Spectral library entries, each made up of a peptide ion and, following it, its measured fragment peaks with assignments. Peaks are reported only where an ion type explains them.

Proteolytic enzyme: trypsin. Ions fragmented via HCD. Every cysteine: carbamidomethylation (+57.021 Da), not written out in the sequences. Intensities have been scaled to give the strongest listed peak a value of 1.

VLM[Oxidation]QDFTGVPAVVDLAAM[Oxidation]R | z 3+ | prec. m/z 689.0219
791.4073/1.000 y7
692.3391/0.976 y6
1058.5646/0.965 y10
169.0970/0.743 int PA
994.5667/0.726 y10-CH4SO
529.7865/0.679 y10^2
1007.4853/0.608 b9
268.1653/0.589 int VPA
890.4755/0.560 y8
908.4171/0.556 b8
727.4090/0.537 y7-CH4SO
628.3409/0.458 y6-CH4SO
577.3121/0.440 y5
464.2285/0.402 y4
961.5117/0.305 y9
826.4772/0.296 y8-CH4SO
482.2608/0.277 int PAVVD
890.4069/0.253 b8-H2O
513.3140/0.243 y5-CH4SO
393.1913/0.240 y3
400.2301/0.192 y4-CH4SO
897.5138/0.179 y9-CH4SO
989.4745/0.177 b9-H2O
603.2799/0.175 b5
367.2338/0.142 int VPAV
943.4867/0.129 b9-CH4SO
391.1280/0.126 int M[Oxidation]QD
1175.5751/0.126 b11
497.7876/0.124 y10-CH4SO^2
844.4195/0.113 y16-H2O^2
504.2120/0.096 int LM[Oxidation]QD
750.3484/0.093 b6
360.1947/0.088 b3
880.4228/0.088 a8
329.1930/0.086 y3-CH4SO
979.4901/0.082 a9
175.1188/0.078 y1
276.1010/0.070 int M[Oxidation]Q
185.1647/0.070 a2
851.3957/0.065 b7
538.1960/0.064 int M[Oxidation]QDF
389.1852/0.059 int LM[Oxidation]Q
833.3848/0.056 b7-H2O
213.1596/0.055 b2
322.1542/0.047 y2
314.1709/0.047 int VVD
488.2535/0.047 b4
Certainty: 0.99

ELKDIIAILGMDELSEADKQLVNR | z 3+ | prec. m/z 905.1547
1001.5151/1.000 y18^2
1058.0571/0.788 y19^2
909.4554/0.779 y16^2
852.9140/0.662 y15^2
1159.6044/0.512 y10
1172.1122/0.449 y21^2
965.9966/0.444 y17^2
899.4817/0.439 precursor-NH3^3
468.2449/0.420 b4-H2O
757.4666/0.320 y6
581.3283/0.281 b5-H2O
486.2555/0.270 b4
943.5290/0.256 y8
1704.8158/0.255 y15
824.7779/0.251 y22^3 13C
1072.5712/0.250 y9
1114.5992/0.242 y20^2
1272.6885/0.238 y11
1516.7557/0.224 y13
629.3720/0.221 y5
899.1481/0.220 precursor-H2O^3
872.4935/0.199 y7
599.3382/0.195 b5
413.2387/0.186 int DIIA
712.4227/0.176 b6
215.1385/0.167 a2
896.5431/0.155 b8
175.1186/0.149 y1
501.3135/0.146 y4
357.2124/0.145 int LKD
824.4429/0.140 y22^3
289.1612/0.138 y2
694.4126/0.137 b6-H2O
1401.7277/0.135 y12
298.2121/0.134 int IIA
765.4492/0.133 b7-H2O
470.2968/0.127 int LKDI
388.2297/0.122 y3
783.4597/0.120 b7
636.8488/0.109 y11^2
342.2018/0.108 int DII
1817.8986/0.107 y16
878.5328/0.105 b8-H2O
1009.6264/0.101 b9
571.3445/0.096 a5
417.1800/0.095 int LGMD
Certainty: 0.99

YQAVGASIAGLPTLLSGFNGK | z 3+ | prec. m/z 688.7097
1033.5659/1.000 y10
609.2983/0.407 y6
722.3824/0.305 y7
835.4663/0.216 y8
517.2872/0.210 y10^2
242.1496/0.200 int IAG
522.2667/0.190 y5
936.5140/0.180 y9
292.1289/0.180 b2
918.4658/0.176 b10
181.0969/0.161 int PT-H2O
677.3248/0.146 b7
1015.5538/0.144 y10-H2O
900.4551/0.137 b10-H2O
199.1075/0.137 int PT
363.1658/0.129 b3
790.4086/0.108 b8
294.1808/0.103 int LPT-H2O
171.1126/0.095 int AV
318.1770/0.092 y3
1203.6696/0.091 y12
312.1915/0.087 int LPT
1031.5516/0.078 b11
772.3972/0.076 b8-H2O
659.3145/0.076 b7-H2O
590.2933/0.069 b6
592.2726/0.054 y6-NH3
Certainty: 0.99